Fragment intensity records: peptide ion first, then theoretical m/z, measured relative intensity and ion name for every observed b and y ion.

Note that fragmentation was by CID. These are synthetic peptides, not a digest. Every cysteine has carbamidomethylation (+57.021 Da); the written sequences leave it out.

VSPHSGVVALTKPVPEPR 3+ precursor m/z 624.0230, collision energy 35
MZ 175.119 y 0.01 ann y1
MZ 187.108 y 0.01 ann b2
MZ 201.111 y 0.01 ann y3^2
MZ 211.113 y 0.01 ann b4^2
MZ 249.637 y 0.02 ann y4^2
MZ 272.172 y 0.77 ann y2
MZ 284.160 y 0.01 ann b3
MZ 299.171 y 0.01 ann y5^2
MZ 332.674 y 0.01 ann b7^2
MZ 347.698 y 0.04 ann y6^2
MZ 382.208 y 0.01 ann b8^2
MZ 401.214 y 0.01 ann y3
MZ 411.745 y 0.02 ann y7^2
MZ 417.727 y 0.01 ann b9^2
MZ 421.219 y 0.04 ann b4
MZ 462.269 y 0.03 ann y8^2
MZ 474.269 y 0.02 ann b10^2
MZ 498.267 y 0.10 ann y4
MZ 508.251 y 0.02 ann b5
MZ 524.793 y 0.03 ann b11^2
MZ 554.330 y 0.09 ann y10^2
MZ 565.273 y 0.01 ann b6
MZ 588.840 y 0.15 ann b12^2
MZ 597.336 y 0.03 ann y5
MZ 603.864 y 0.05 ann y11^2
MZ 637.367 y 0.01 ann b13^2
MZ 653.398 y 0.01 ann y12^2
MZ 664.341 y 0.03 ann b7
MZ 681.909 y 0.15 ann y13^2
MZ 686.901 y 0.06 ann b14^2
MZ 694.388 y 0.77 ann y6
MZ 725.425 y 0.45 ann y14^2
MZ 735.427 y 0.02 ann b15^2
MZ 763.410 y 0.05 ann b8
MZ 793.954 y 0.29 ann y15^2
MZ 799.949 y 1.00 ann b16^2
MZ 822.483 y 0.03 ann y7
MZ 834.447 y 0.07 ann b9
MZ 842.481 y 0.73 ann y16^2
MZ 848.475 y 0.01 ann b17^2
MZ 885.997 y 0.02 ann y17^2
MZ 923.531 y 0.02 ann y8
MZ 947.531 y 0.11 ann b10
MZ 1036.615 y 0.01 ann y9
MZ 1048.579 y 0.10 ann b11
MZ 1107.652 y 0.01 ann y10
MZ 1176.674 y 0.02 ann b12
MZ 1362.810 y 0.01 ann y13
MZ 1372.795 y 0.01 ann b14

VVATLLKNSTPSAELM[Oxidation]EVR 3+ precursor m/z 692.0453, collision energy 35
MZ 199.144 y 0.01 ann b2
MZ 202.119 y 0.01 ann y3^2
MZ 270.181 y 0.01 ann b3
MZ 274.187 y 0.03 ann y2
MZ 332.178 y 0.01 ann y5^2
MZ 371.229 y 0.01 ann b4
MZ 396.700 y 0.01 ann y6^2
MZ 403.230 y 0.04 ann y3
MZ 432.218 y 0.01 ann y7^2
MZ 463.787 y 0.01 ann b9^2
MZ 484.313 y 0.03 ann b5
MZ 514.311 y 0.08 ann b10^2
MZ 524.261 y 1.00 ann y9^2
MZ 550.265 y 0.08 ann y4
MZ 574.784 y 0.05 ann y10^2
MZ 597.397 y 0.05 ann b6
MZ 606.353 y 0.02 ann b12^2
MZ 641.872 y 0.03 ann b13^2
MZ 663.349 y 0.08 ann y5
MZ 675.322 y 0.03 ann y12^2
MZ 706.393 y 0.02 ann b14^2
MZ 725.492 y 0.02 ann b7
MZ 739.369 y 0.04 ann y13^2
MZ 762.935 y 0.04 ann b15^2
MZ 792.392 y 0.11 ann y6
MZ 795.911 y 0.07 ann y14^2
MZ 836.453 y 0.03 ann b16^2
MZ 839.535 y 0.02 ann b8
MZ 852.453 y 0.02 ann y15^2
MZ 863.429 y 0.04 ann y7
MZ 900.974 y 0.06 ann b17^2
MZ 902.977 y 0.03 ann y16^2
MZ 926.567 y 0.05 ann b9
MZ 938.496 y 0.13 ann y17^2
MZ 950.461 y 0.15 ann y8
MZ 950.508 y 0.15 ann b18^2
MZ 988.030 y 0.01 ann y18^2
MZ 1027.615 y 0.42 ann b10
MZ 1047.514 y 0.28 ann y9
MZ 1124.667 y 0.01 ann b11
MZ 1148.562 y 0.01 ann y10
MZ 1211.699 y 0.01 ann b12
MZ 1282.737 y 0.01 ann b13
MZ 1411.779 y 0.01 ann b14
MZ 1524.863 y 0.01 ann b15

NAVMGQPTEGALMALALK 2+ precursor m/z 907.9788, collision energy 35
MZ 260.197 y 0.01 ann y2
MZ 285.156 y 0.07 ann b3
MZ 331.234 y 0.03 ann y3
MZ 416.196 y 0.05 ann b4
MZ 444.273 y 0.02 ann y9^2
MZ 444.318 y 0.02 ann y4
MZ 473.218 y 0.02 ann b5
MZ 515.355 y 0.03 ann y5
MZ 559.318 y 0.01 ann y11^2
MZ 601.276 y 0.18 ann b6
MZ 607.844 y 0.02 ann y12^2
MZ 646.396 y 0.03 ann y6
MZ 671.874 y 0.01 ann y13^2
MZ 698.329 y 0.01 ann b7
MZ 700.384 y 0.01 ann y14^2
MZ 759.480 y 0.03 ann y7
MZ 765.905 y 0.17 ann y15^2
MZ 799.377 y 0.01 ann b8
MZ 815.439 y 0.18 ann y16^2
MZ 830.517 y 0.02 ann y8
MZ 850.957 y 0.02 ann y17^2
MZ 887.538 y 0.09 ann y9
MZ 928.419 y 0.02 ann b9
MZ 985.441 y 0.01 ann b10
MZ 1016.581 y 0.03 ann y10
MZ 1056.478 y 0.02 ann b11
MZ 1117.629 y 0.02 ann y11
MZ 1169.562 y 0.01 ann b12
MZ 1214.681 y 1.00 ann y12
MZ 1300.602 y 0.03 ann b13
MZ 1342.740 y 0.06 ann y13
MZ 1371.640 y 0.02 ann b14
MZ 1399.761 y 0.22 ann y14
MZ 1484.724 y 0.04 ann b15
MZ 1530.802 y 0.14 ann y15
MZ 1555.761 y 0.02 ann b16
MZ 1629.870 y 0.01 ann y16
MZ 1668.845 y 0.01 ann b17

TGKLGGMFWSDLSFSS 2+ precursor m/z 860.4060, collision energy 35
MZ 287.171 y 0.07 ann b3
MZ 340.150 y 0.10 ann y3
MZ 400.255 y 0.12 ann b4
MZ 427.182 y 0.12 ann y4
MZ 457.277 y 0.10 ann b5
MZ 514.298 y 0.09 ann b6
MZ 533.263 y 0.06 ann b10^2
MZ 540.266 y 0.12 ann y5
MZ 590.776 y 0.06 ann b11^2
MZ 645.339 y 0.58 ann b7
MZ 647.318 y 0.05 ann b12^2
MZ 655.293 y 0.10 ann y6
MZ 690.834 y 0.24 ann b13^2
MZ 742.325 y 0.52 ann y7
MZ 764.369 y 0.63 ann b14^2
MZ 781.371 y 0.21 ann y14^2
MZ 792.407 y 0.87 ann b8
MZ 807.885 y 1.00 ann b15^2
MZ 809.882 y 0.05 ann y15^2
MZ 928.405 y 0.49 ann y8
MZ 978.487 y 0.95 ann b9
MZ 1065.519 y 0.40 ann b10
MZ 1075.473 y 0.35 ann y9
MZ 1180.546 y 0.46 ann b11
MZ 1206.514 y 0.06 ann y10
MZ 1263.535 y 0.16 ann y11
MZ 1293.630 y 0.77 ann b12
MZ 1320.557 y 0.22 ann y12
MZ 1380.662 y 0.56 ann b13
MZ 1433.641 y 0.11 ann y13
MZ 1527.730 y 0.17 ann b14
MZ 1561.736 y 0.01 ann y14
MZ 1614.762 y 0.01 ann b15
MZ 1618.757 y 0.01 ann y15

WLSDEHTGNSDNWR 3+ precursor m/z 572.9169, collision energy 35
MZ 175.119 y 0.01 ann y1
MZ 181.103 y 0.01 ann y2^2
MZ 238.124 y 0.01 ann y3^2
MZ 295.638 y 0.01 ann y4^2
MZ 300.171 y 0.07 ann b2
MZ 339.154 y 0.01 ann y5^2
MZ 361.198 y 0.01 ann y2
MZ 384.669 y 0.01 ann b6^2
MZ 387.203 y 0.01 ann b3
MZ 396.175 y 0.01 ann y6^2
MZ 424.686 y 0.01 ann y7^2
MZ 435.193 y 0.01 ann b7^2
MZ 463.704 y 0.01 ann b8^2
MZ 475.210 y 0.05 ann y8^2
MZ 475.241 y 0.05 ann y3
MZ 502.230 y 0.01 ann b4
MZ 520.725 y 0.01 ann b9^2
MZ 543.739 y 0.02 ann y9^2
MZ 564.241 y 0.01 ann b10^2
MZ 590.268 y 0.03 ann y4
MZ 608.260 y 0.07 ann y10^2
MZ 621.755 y 0.01 ann b11^2
MZ 631.272 y 0.01 ann b5
MZ 665.774 y 0.02 ann y11^2
MZ 677.300 y 0.03 ann y5
MZ 709.290 y 1.00 ann y12^2
MZ 765.832 y 0.12 ann y13^2
MZ 768.331 y 0.01 ann b6
MZ 771.816 y 0.01 ann b13^2
MZ 791.343 y 0.01 ann y6
MZ 848.365 y 0.01 ann y7
MZ 869.379 y 0.01 ann b7
MZ 926.400 y 0.01 ann b8
MZ 949.412 y 0.01 ann y8
MZ 1040.443 y 0.01 ann b9
MZ 1086.471 y 0.01 ann y9
MZ 1127.475 y 0.01 ann b10
MZ 1215.514 y 0.01 ann y10
MZ 1242.502 y 0.01 ann b11
MZ 1356.545 y 0.01 ann b12

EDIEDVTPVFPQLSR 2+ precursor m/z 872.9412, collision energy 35
MZ 245.077 y 0.01 ann b2
MZ 262.151 y 0.01 ann y2
MZ 358.161 y 0.02 ann b3
MZ 375.235 y 0.01 ann y3
MZ 472.272 y 0.01 ann y8^2
MZ 487.203 y 0.02 ann b4
MZ 503.294 y 0.01 ann y4
MZ 522.795 y 0.01 ann y9^2
MZ 572.330 y 0.04 ann y10^2
MZ 600.346 y 0.41 ann y5
MZ 602.230 y 0.04 ann b5
MZ 629.843 y 0.01 ann y11^2
MZ 694.364 y 0.01 ann y12^2
MZ 701.299 y 0.23 ann b6
MZ 747.415 y 0.22 ann y6
MZ 750.906 y 0.02 ann y13^2
MZ 802.346 y 0.42 ann b7
MZ 808.420 y 0.01 ann y14^2
MZ 846.483 y 0.03 ann y7
MZ 899.399 y 0.01 ann b8
MZ 943.536 y 1.00 ann y8
MZ 998.468 y 0.11 ann b9
MZ 1044.584 y 0.55 ann y9
MZ 1143.652 y 0.06 ann y10
MZ 1145.536 y 0.22 ann b10
MZ 1242.589 y 0.01 ann b11
MZ 1258.679 y 0.05 ann y11
MZ 1370.647 y 0.02 ann b12
MZ 1387.722 y 0.02 ann y12
MZ 1483.731 y 0.02 ann b13
MZ 1570.764 y 0.01 ann b14

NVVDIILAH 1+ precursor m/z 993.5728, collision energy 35
MZ 313.187 y 0.02 ann b3
MZ 340.198 y 0.09 ann y3
MZ 428.214 y 0.07 ann b4
MZ 453.282 y 0.09 ann y4
MZ 541.298 y 0.14 ann b5
MZ 566.366 y 0.09 ann y5
MZ 654.382 y 0.36 ann b6
MZ 681.393 y 0.06 ann y6
MZ 767.466 y 0.55 ann b7
MZ 780.461 y 0.03 ann y7
MZ 838.503 y 1.00 ann b8
MZ 879.530 y 0.03 ann y8

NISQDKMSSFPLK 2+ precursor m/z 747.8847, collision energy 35
MZ 228.134 y 0.04 ann b2
MZ 260.197 y 0.04 ann y2
MZ 315.166 y 0.02 ann b3
MZ 357.250 y 0.26 ann y3
MZ 405.215 y 0.01 ann y7^2
MZ 409.197 y 0.01 ann b7^2
MZ 443.225 y 0.04 ann b4
MZ 452.713 y 0.01 ann b8^2
MZ 469.262 y 0.06 ann y8^2
MZ 496.229 y 0.04 ann b9^2
MZ 504.318 y 0.08 ann y4
MZ 526.776 y 0.03 ann y9^2
MZ 558.252 y 0.04 ann b5
MZ 569.763 y 0.02 ann b10^2
MZ 590.805 y 0.05 ann y10^2
MZ 591.350 y 0.14 ann y5
MZ 618.290 y 0.05 ann b11^2
MZ 634.321 y 1.00 ann y11^2
MZ 674.832 y 0.06 ann b12^2
MZ 678.382 y 0.28 ann y6
MZ 686.347 y 0.04 ann b6
MZ 690.863 y 0.45 ann y12^2
MZ 809.423 y 0.19 ann y7
MZ 817.387 y 0.08 ann b7
MZ 904.419 y 0.05 ann b8
MZ 937.518 y 0.20 ann y8
MZ 991.451 y 0.04 ann b9
MZ 1052.544 y 0.19 ann y9
MZ 1138.520 y 0.21 ann b10
MZ 1180.603 y 0.09 ann y10
MZ 1235.573 y 0.03 ann b11
MZ 1267.635 y 0.34 ann y11
MZ 1348.657 y 0.10 ann b12
MZ 1380.719 y 0.01 ann y12

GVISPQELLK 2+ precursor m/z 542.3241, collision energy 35
MZ 157.097 y 0.02 ann b2
MZ 260.197 y 0.02 ann y2
MZ 270.181 y 0.19 ann b3
MZ 357.213 y 0.14 ann b4
MZ 364.221 y 0.14 ann y6^2
MZ 373.281 y 0.01 ann y3
MZ 407.737 y 0.04 ann y7^2
MZ 454.266 y 0.01 ann b5
MZ 464.279 y 1.00 ann y8^2
MZ 502.324 y 0.03 ann y4
MZ 513.813 y 0.02 ann y9^2
MZ 582.325 y 0.01 ann b6
MZ 630.382 y 0.01 ann y5
MZ 711.367 y 0.01 ann b7
MZ 727.435 y 0.37 ann y6
MZ 814.467 y 0.83 ann y7
MZ 824.451 y 0.03 ann b8
MZ 927.551 y 0.17 ann y8
MZ 937.535 y 0.15 ann b9

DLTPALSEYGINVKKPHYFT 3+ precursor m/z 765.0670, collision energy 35
MZ 229.118 y 0.01 ann b2
MZ 267.134 y 0.01 ann y2
MZ 284.132 y 0.01 ann y4^2
MZ 330.166 y 0.06 ann b3
MZ 427.219 y 0.01 ann b4
MZ 430.197 y 0.01 ann y3
MZ 460.753 y 0.01 ann y7^2
MZ 498.256 y 0.01 ann b5
MZ 510.287 y 0.01 ann y8^2
MZ 567.256 y 0.01 ann y4
MZ 567.309 y 0.01 ann y9^2
MZ 611.340 y 0.02 ann b6
MZ 623.851 y 0.01 ann y10^2
MZ 652.362 y 0.01 ann y11^2
MZ 664.309 y 0.01 ann y5
MZ 698.372 y 0.01 ann b7
MZ 733.893 y 0.03 ann y12^2
MZ 751.398 y 0.01 ann b14^2
MZ 792.404 y 0.01 ann y6
MZ 798.414 y 0.02 ann y13^2
MZ 815.446 y 0.01 ann b15^2
MZ 827.415 y 0.01 ann b8
MZ 841.930 y 0.09 ann y14^2
MZ 863.972 y 0.01 ann b16^2
MZ 898.473 y 0.06 ann y15^2
MZ 920.499 y 0.01 ann y7
MZ 932.502 y 0.01 ann b17^2
MZ 933.991 y 0.08 ann y16^2
MZ 982.517 y 1.00 ann y17^2
MZ 990.478 y 0.01 ann b9
MZ 1019.567 y 0.01 ann y8
MZ 1033.041 y 0.17 ann y18^2
MZ 1047.499 y 0.01 ann b10
MZ 1087.568 y 0.01 ann b19^2
MZ 1089.583 y 0.01 ann y19^2
MZ 1133.610 y 0.01 ann y9
MZ 1160.583 y 0.01 ann b11
MZ 1246.694 y 0.01 ann y10
MZ 1274.626 y 0.01 ann b12
MZ 1303.716 y 0.01 ann y11
MZ 1373.695 y 0.01 ann b13
MZ 1466.779 y 0.01 ann y12

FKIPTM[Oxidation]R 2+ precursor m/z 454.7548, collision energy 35
MZ 175.119 y 0.01 ann y1
MZ 260.631 y 0.01 ann y4^2
MZ 276.171 y 0.45 ann b2
MZ 294.181 y 0.01 ann b5^2
MZ 317.173 y 0.01 ann y5^2
MZ 322.154 y 0.01 ann y2
MZ 367.699 y 0.01 ann b6^2
MZ 381.221 y 0.06 ann y6^2
MZ 389.255 y 0.45 ann b3
MZ 423.202 y 0.18 ann y3
MZ 486.307 y 0.01 ann b4
MZ 520.255 y 1.00 ann y4
MZ 587.355 y 0.01 ann b5
MZ 633.339 y 0.66 ann y5
MZ 734.391 y 0.01 ann b6
MZ 761.434 y 0.01 ann y6

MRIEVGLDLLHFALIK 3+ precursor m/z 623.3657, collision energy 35
MZ 187.144 y 0.02 ann y3^2
MZ 201.120 y 0.07 ann b3^2
MZ 260.197 y 0.10 ann y2
MZ 288.149 y 0.08 ann b2
MZ 296.197 y 0.08 ann y5^2
MZ 315.176 y 0.02 ann b5^2
MZ 364.726 y 0.47 ann y6^2
MZ 373.281 y 0.08 ann y3
MZ 400.228 y 0.15 ann b7^2
MZ 401.233 y 0.03 ann b3
MZ 421.268 y 0.19 ann y7^2
MZ 444.318 y 0.19 ann y4
MZ 477.810 y 0.39 ann y8^2
MZ 514.284 y 0.13 ann b9^2
MZ 530.276 y 0.23 ann b4
MZ 535.324 y 0.27 ann y9^2
MZ 570.826 y 0.31 ann b10^2
MZ 591.386 y 0.58 ann y5
MZ 629.344 y 0.07 ann b5
MZ 639.355 y 0.38 ann b11^2
MZ 669.911 y 0.19 ann y12^2
MZ 686.365 y 0.22 ann b6
MZ 712.890 y 0.14 ann b12^2
MZ 728.445 y 0.81 ann y6
MZ 734.432 y 0.05 ann y13^2
MZ 748.408 y 1.00 ann b13^2
MZ 790.974 y 0.19 ann y14^2
MZ 799.449 y 0.33 ann b7
MZ 804.950 y 0.93 ann b14^2
MZ 841.529 y 0.38 ann y7
MZ 861.492 y 0.54 ann b15^2
MZ 869.025 y 0.09 ann y15^2
MZ 914.476 y 0.53 ann b8
MZ 954.614 y 0.07 ann y8
MZ 1027.560 y 0.29 ann b9
MZ 1069.641 y 0.09 ann y9
MZ 1140.645 y 0.23 ann b10
MZ 1239.746 y 0.01 ann y11
MZ 1277.703 y 0.01 ann b11
MZ 1338.814 y 0.01 ann y12
MZ 1424.772 y 0.01 ann b12
MZ 1467.857 y 0.01 ann y13